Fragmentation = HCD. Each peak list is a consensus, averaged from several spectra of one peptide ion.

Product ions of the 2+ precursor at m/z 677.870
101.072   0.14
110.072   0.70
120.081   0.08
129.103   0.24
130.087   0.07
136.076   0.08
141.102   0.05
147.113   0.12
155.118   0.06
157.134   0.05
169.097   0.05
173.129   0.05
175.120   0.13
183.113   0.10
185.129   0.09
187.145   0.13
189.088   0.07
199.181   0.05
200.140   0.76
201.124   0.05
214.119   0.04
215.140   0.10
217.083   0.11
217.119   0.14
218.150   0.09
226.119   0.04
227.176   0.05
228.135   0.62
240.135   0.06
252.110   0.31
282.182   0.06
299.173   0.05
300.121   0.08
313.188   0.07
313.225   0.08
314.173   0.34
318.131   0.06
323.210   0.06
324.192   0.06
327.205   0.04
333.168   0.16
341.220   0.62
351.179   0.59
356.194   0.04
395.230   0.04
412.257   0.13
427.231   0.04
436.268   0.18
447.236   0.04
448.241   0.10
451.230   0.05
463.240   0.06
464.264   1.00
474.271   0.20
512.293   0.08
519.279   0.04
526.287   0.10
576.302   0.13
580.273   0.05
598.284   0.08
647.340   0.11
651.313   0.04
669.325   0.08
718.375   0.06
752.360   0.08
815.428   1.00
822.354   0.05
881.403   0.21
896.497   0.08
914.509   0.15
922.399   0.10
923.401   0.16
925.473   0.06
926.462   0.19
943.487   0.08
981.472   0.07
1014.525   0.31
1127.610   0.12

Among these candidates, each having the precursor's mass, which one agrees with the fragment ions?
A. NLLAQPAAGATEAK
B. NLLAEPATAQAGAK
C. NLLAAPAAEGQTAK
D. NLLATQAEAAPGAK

A fits best.

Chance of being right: 99%
Ion assignments:
| m/z | ion |
|---|---|
| 101.072 | Imm-Q |
| 129.103 | y1-18 |
| 130.087 | y1-17 |
| 141.102 | PA-28 internal |
| 147.113 | y1 |
| 157.134 | LA-28 internal |
| 169.097 | PA internal |
| 185.129 | LA internal |
| 199.181 | LL-28 internal |
| 200.140 | a2 |
| 201.124 | y2-17 |
| 218.150 | y2 |
| 226.119 | QP internal |
| 227.176 | LL internal |
| 228.135 | b2 |
| 240.135 | PAA internal |
| 313.188 | LAQ internal |
| 313.225 | a3 |
| 323.210 | b3-18 |
| 324.192 | b3-17 |
| 341.220 | b3 |
| 351.179 | y8-17^2 |
| 395.230 | b4-17 |
| 412.257 | b4 |
| 448.241 | y4 |
| 463.240 | y10-18^2 |
| 519.279 | y5 |
| 576.302 | y6 |
| 647.340 | y7 |
| 718.375 | y8 |
| 815.428 | y9 |
| 925.473 | y10-18 |
| 926.462 | y10-17 |
| 943.487 | y10 |
| 1014.525 | y11 |
| 1127.610 | y12 |